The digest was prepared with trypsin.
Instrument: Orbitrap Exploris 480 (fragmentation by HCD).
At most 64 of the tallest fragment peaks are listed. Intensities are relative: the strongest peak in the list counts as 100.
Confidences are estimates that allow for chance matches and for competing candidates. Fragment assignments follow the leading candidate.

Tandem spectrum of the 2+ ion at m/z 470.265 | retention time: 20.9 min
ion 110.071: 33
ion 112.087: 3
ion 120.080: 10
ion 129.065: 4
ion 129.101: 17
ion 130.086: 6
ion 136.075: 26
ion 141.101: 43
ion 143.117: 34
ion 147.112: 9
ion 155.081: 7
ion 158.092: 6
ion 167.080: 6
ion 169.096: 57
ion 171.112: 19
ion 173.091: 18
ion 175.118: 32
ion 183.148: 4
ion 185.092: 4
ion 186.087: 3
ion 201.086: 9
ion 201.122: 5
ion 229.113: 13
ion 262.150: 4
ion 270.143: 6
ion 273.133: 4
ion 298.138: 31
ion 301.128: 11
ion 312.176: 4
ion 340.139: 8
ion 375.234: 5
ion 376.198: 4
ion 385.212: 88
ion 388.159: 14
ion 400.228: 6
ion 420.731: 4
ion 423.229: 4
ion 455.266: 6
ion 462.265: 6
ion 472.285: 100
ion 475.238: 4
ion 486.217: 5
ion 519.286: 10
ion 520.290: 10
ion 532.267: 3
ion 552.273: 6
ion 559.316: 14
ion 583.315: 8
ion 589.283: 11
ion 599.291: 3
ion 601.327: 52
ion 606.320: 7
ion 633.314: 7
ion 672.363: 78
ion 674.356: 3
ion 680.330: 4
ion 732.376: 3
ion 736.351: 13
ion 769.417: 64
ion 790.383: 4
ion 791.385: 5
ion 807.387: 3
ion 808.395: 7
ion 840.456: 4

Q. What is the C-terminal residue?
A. R = arginine.

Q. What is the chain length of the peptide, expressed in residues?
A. It has 9 residues.

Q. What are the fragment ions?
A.
| m/z | ion |
|---|---|
| 175.118 | y1 |
| 262.150 | y2 |
| 375.234 | y3 |
| 472.285 | y4 |
| 601.327 | y5 |
| 672.363 | y6 |
| 769.417 | y7 |
| 385.212 | y7^2 |
| 840.456 | y8 |
| 420.731 | y8^2 |
| 171.112 | b2 |
| 158.092 | y1-17 |
| 583.315 | y5-18 |
| 143.117 | a2 |
| 141.101 | int AP-28 |
| 169.096 | int AP |
| 173.091 | int AE-28 |
| 201.086 | int AE |
| 201.122 | int LS |
| 298.138 | int PAE |
| 112.087 | immonium R-17 |

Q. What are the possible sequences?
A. VAPAEPLSR - 0.99
Probably co-isolated: HYSPIGGSSGSSIR/3 at m/z 468.90, with b2 301.128, b3 388.159, y4 462.265, y5 519.286, y6 606.320, y9 807.387